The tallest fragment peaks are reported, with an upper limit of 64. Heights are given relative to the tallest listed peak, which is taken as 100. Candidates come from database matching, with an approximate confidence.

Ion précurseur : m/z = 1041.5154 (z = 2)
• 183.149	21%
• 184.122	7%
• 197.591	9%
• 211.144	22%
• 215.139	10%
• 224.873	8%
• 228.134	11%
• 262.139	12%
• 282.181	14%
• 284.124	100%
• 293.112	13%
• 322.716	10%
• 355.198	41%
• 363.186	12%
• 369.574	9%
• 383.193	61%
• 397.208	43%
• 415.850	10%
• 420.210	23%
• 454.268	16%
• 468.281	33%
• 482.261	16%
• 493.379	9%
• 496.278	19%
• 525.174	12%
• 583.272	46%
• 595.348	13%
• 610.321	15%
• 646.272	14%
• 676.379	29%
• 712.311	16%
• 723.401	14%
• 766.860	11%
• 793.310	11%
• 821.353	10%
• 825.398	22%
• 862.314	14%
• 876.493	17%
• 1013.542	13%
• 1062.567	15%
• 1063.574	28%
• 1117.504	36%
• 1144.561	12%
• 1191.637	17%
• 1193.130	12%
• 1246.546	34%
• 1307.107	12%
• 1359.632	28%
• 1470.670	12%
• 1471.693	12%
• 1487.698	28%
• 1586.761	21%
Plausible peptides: {"LPADVVQLEYELEYGTDK": "99%"}
Modifications: none; Elemental formula: C94H144N20O33; Error: -2.0 ppm; Matched intensity: 65%; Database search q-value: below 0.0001; Protein match: Adenine phosphoribosyltransferase (apt, Q8KFM9); Organism: Chlorobaculum tepidum
Assigned peaks: a2 = 183.15; b2 = 211.14; internal-VQ = 228.13; y2 = 262.14; b3 = 282.18; internal-PAD = 284.12; internal-EY = 293.11; y3 = 363.19; internal-PADV = 383.19; b4 = 397.21; y4 = 420.21; a5 = 468.28; internal-PADVV = 482.26; b5 = 496.28; y5 = 583.27; b6 = 595.35; internal-PADVVQ = 610.32; y6 = 712.31; b7 = 723.40; y7 = 825.40; y9 = 1117.50; y10 = 1246.55; y11 = 1359.63; y12-17 = 1470.67; y12 = 1487.70; y13 = 1586.76

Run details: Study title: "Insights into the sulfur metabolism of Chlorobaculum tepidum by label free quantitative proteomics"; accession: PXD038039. Species sampled: Chlorobaculum tepidum TLS. Sample details: material: whole cell lysate; time: 20 hours post incubation. The proteins were cleaved with trypsin. The data were collected using HCD fragmentation.